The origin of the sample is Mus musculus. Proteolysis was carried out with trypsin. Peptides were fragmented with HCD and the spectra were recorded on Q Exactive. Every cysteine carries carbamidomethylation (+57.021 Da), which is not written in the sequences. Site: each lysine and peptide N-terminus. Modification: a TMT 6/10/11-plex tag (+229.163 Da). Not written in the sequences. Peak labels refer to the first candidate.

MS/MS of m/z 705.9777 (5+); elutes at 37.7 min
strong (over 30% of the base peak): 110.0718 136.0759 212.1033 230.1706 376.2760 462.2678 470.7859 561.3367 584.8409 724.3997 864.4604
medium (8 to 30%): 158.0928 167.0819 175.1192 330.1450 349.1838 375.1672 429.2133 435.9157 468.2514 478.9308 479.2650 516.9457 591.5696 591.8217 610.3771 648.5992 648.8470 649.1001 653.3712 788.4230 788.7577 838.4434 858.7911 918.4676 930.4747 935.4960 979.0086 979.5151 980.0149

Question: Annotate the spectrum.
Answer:
- Imm-H, 110.0718
- Imm-Y, 136.0759
- y1-NH3, 158.0928
- y1, 175.1192
- internal PN, 212.1033
- tag ion, 230.1706
- y3, 349.1838
- internal PNY, 375.1672
- b7^3+, 435.9157
- y4, 462.2678
- y8^2+, 468.2514
- b4^2+, 470.7859
- b8^3+, 478.9308
- b8^3+ isotope, 479.2650
- b9^3+, 516.9457
- y5, 561.3367
- b6^2+, 584.8409
- b7^2+, 653.3712
- y6, 724.3997
- b15^3+, 788.4230
- b15^3+ isotope, 788.7577
- y7, 838.4434
- b17^3+, 864.4604
- y8-NH3, 918.4676
- y8, 935.4960

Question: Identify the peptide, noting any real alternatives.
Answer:
  HKTDLN[Deamidated]HENLKGGDDLDPNYVLSSR (0.95)

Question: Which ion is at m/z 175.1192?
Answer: That's y1 at m/z 175.1192, in other words the last residue (R), charge 1+.